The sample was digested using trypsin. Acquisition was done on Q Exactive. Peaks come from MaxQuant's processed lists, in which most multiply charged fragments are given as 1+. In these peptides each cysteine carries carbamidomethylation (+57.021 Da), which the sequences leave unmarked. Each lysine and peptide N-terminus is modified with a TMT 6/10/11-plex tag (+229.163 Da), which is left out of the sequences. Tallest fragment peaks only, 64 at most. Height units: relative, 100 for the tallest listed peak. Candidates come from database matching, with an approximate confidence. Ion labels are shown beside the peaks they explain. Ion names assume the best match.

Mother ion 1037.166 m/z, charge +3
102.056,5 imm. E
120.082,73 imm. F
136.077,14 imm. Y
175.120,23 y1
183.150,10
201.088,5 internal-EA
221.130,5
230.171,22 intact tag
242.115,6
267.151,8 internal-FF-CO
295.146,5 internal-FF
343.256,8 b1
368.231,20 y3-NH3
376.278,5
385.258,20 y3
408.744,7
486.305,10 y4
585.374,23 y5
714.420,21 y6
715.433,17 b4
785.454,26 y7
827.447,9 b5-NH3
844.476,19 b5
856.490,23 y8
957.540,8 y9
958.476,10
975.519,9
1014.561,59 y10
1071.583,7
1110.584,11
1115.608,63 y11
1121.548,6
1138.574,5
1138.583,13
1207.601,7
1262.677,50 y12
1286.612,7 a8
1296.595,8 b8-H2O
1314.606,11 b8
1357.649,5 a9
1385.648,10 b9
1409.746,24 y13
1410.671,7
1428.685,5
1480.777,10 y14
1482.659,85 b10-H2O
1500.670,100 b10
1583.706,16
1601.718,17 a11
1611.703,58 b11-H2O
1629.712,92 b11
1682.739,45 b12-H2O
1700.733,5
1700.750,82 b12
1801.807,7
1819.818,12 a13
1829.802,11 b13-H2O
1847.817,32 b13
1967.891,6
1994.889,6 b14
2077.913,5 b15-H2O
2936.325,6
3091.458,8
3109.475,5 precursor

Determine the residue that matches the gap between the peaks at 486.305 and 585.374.
A difference of 99.069 is observed; it matches valine (V), residue mass 99.068.

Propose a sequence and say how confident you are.
ITRDEM[+15.9949]YCADEAFFTGTAAEVTPIR, 99%

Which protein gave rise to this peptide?
Branched-chain-amino-acid aminotransferase (ilvE, Q0KE61), residues 241 to 265.

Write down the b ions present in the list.
b1, b4, b5, b8, b9, b10, b11, b12, b13 and b14.

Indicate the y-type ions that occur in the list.
y1, y3, y4, y5, y6, y7, y8, y9, y10, y11, y12, y13 and y14.